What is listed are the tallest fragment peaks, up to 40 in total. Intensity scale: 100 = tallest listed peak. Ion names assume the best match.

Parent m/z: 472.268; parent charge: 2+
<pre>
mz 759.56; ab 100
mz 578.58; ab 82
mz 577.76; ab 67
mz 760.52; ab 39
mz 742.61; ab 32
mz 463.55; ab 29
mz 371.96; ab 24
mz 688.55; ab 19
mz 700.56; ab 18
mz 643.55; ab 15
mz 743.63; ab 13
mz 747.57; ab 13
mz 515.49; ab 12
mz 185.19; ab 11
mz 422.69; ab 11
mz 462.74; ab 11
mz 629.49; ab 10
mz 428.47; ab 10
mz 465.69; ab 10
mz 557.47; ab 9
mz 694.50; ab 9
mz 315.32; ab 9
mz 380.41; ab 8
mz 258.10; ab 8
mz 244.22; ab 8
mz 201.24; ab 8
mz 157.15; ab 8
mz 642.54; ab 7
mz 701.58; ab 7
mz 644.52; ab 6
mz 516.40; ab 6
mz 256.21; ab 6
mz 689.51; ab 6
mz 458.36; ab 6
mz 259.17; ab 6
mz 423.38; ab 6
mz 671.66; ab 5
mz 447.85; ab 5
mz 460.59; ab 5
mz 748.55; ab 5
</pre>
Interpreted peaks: 244.22: y2; 315.32: y3; 428.47: y4; 557.47: y5; 688.55: y6; 759.56: y7; 380.41: y7^2; 185.19: b2; 256.21: b3; 516.40: b5; 629.49: b6; 700.56: b7; 157.15: a2; 463.55: parent-H2O^2; 689.51: y6 iso1; 701.58: b7 iso1; 760.52: y7 iso1
First choice: ALAMELAPK 99%
Chemical formula: C42H74N10O12S; Explained intensity: 45%; Cleavages seen: 6 of 8; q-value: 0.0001

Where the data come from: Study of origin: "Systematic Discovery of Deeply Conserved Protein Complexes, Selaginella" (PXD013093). The sample comes from Selaginella moellendorffii. Enzymatic digestion was performed using trypsin. Instrument: Orbitrap Fusion Lumos. The fragment scans are low resolution (about ±0.5 m/z).